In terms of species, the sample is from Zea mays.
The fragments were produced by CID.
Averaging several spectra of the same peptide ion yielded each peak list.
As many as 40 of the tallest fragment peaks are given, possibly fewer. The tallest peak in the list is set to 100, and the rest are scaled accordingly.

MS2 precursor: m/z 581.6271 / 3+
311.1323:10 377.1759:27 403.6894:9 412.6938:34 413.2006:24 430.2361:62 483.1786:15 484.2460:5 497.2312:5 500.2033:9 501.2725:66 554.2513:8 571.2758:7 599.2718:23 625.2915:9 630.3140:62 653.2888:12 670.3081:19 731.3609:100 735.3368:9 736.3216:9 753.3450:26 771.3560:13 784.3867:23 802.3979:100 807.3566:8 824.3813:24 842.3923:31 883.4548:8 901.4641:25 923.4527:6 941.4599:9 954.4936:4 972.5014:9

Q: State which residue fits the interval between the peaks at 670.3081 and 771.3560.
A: The separation is 101.0479, consistent with threonine (T) at residue mass 101.0477.

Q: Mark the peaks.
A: b3-NH3+ = 311.1323, y4+ = 430.2361, b5-NH3+ = 483.1786, y5-NH3+ = 484.2460, b5+ = 500.2033, y5+ = 501.2725, a6+ = 571.2758, b6+ = 599.2718, y6+ = 630.3140, b7-NH3+ = 653.2888, b7+ = 670.3081, y7+ = 731.3609, b8-H2O+ = 753.3450, b8+ = 771.3560, y8-H2O+ = 784.3867, y8+ = 802.3979, b9-H2O+ = 824.3813, b9+ = 842.3923, y9-H2O+ = 883.4548, y9+ = 901.4641, b10-H2O+ = 923.4527, b10+ = 941.4599, y10-H2O+ = 954.4936, y10+ = 972.5014

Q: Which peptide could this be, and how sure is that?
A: QAQDGVATAVATEAPASR - 99%

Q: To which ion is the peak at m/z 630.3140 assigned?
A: Peak at m/z 630.3140, assigned y6+: the last 6 residues (EAPASR), charge 1+.

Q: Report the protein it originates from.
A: Malate dehydrogenase [NADP], chloroplastic (P15719), residues 47 to 64.

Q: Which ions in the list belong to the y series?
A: y4, y5, y6, y7, y8, y9 and y10.